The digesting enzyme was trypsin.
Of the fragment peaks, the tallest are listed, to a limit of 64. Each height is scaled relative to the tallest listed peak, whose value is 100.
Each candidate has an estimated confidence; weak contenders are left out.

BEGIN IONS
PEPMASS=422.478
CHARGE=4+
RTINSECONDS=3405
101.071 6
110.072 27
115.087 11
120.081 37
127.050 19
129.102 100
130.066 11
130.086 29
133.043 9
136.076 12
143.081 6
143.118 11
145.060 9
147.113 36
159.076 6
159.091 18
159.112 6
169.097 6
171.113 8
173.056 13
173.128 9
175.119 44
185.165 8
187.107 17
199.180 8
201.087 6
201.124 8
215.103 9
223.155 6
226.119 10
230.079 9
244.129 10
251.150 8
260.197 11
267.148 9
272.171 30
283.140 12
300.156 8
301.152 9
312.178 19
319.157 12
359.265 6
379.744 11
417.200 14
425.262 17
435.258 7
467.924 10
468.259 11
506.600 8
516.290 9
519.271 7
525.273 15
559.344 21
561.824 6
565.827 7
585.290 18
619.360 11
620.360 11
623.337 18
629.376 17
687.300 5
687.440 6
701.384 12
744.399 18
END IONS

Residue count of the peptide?
16 residues long.

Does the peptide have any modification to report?
No, none.

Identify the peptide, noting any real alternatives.
#1 LGDGVDKDEAKAEVLK, very strong

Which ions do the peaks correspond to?
y1-H2O = 129.102 | y1-NH3 = 130.086 | a2 = 143.118 | y1 = 147.113 | b2 = 171.113 | internal GDG = 230.079 | y2 = 260.197 | internal AEV = 300.156 | y3 = 359.265 | y7++ = 379.744 | y8-H2O++ = 435.258 | y13+++ = 467.924 | y13+++ M+1 = 468.259 | y15+++ = 525.273 | y5 = 559.344 | y10++ = 565.827 | y11++ = 623.337 | y6 = 687.440 | y13++ = 701.384

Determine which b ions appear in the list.
b2.

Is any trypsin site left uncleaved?
Missed cleavages: 2; C-terminal to K7 and K11.

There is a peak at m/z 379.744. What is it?
The ion y7++ accounts for m/z 379.744: the last 7 residues (AKAEVLK), charge 2+.

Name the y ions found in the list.
y1, y2, y3, y5, y6, y7, y10, y11, y13 and y15.